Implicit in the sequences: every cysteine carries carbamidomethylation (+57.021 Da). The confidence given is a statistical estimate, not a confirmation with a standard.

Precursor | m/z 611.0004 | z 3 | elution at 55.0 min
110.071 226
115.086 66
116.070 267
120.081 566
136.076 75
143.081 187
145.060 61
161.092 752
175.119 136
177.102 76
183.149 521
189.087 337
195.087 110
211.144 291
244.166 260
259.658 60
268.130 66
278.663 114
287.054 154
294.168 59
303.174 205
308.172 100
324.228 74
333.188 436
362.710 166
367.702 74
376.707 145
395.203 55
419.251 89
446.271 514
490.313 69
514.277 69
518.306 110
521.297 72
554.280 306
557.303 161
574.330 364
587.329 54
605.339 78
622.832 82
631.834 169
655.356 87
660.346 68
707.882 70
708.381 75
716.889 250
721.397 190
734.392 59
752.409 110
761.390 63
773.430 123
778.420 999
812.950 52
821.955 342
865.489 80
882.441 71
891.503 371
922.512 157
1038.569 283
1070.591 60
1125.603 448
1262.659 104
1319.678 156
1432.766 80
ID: TSPILGHSFLGFQLGTR - very high, 99%
PTMs: none
Chemical formula: C84H131N23O23
Theoretical neutral mass: 1829.9788 Da
Error: +0.3 ppm
Share of listed intensity explained: 74%
Bond coverage: 14 of 16
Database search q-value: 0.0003
Residues the ladder does not order: T1-S2, G15-T16
Assignments: y7+ (778.420), a2+ (161.092), imm F (120.081), int PI-CO (183.149), y4+ (446.271), y10+ (1125.603), y3+ (333.188), y8+ (891.503), y5+ (574.330), y15++ (821.955), b2+ (189.087), int PI (211.144), y9+ (1038.569), y13++ (716.889), imm H (110.071), y6+ (721.397), y11++ (631.834), y5-NH3+ (557.303), y12+ (1319.678), y1+ (175.119), y14++ (773.430), y5-H2O++ (278.663), int GH (195.087), int PILGH (518.306), y11+ (1262.659), int LGH (308.172), y11-H2O++ (622.832), y13+ (1432.766), int PILGHS (605.339), y13-H2O++ 13C (708.381), int PIL (324.228), y13-H2O++ (707.882), y12++ (660.346), b3-H2O+ (268.130), y7-NH3+ (761.390), int LGHS (395.203), y15-H2O++ (812.950)

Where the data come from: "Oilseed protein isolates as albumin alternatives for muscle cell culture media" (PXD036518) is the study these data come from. Experimental condition: organism: Brassica napus; material: rapeseed protein isolate; extract: alkaline extraction, acid precipitation, soluble at pH 7.2, ultrafiltration 3 kDa. The digestion used trypsin. The instrument in this experiment was Orbitrap Exploris 480; ions were fragmented by HCD.